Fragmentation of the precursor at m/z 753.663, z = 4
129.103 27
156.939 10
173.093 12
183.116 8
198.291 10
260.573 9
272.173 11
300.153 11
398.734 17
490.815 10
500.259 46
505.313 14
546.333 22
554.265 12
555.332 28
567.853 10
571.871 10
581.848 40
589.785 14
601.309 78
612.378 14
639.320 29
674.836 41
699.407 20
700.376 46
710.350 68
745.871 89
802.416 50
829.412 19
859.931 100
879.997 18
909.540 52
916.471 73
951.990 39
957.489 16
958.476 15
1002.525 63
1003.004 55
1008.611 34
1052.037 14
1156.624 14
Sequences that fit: none found

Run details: The sample analysed here came from Desulfofundulus sp. TPOSR. Conditions of this sample: strain: TPOSR (DSM 110707); genome: GCF_011393055.1; material: cells; treatment: lactate (20 mM) as electron donor; time: mid-exponential phase. The digest was prepared with trypsin. These are HCD spectra acquired on Orbitrap Exploris 480.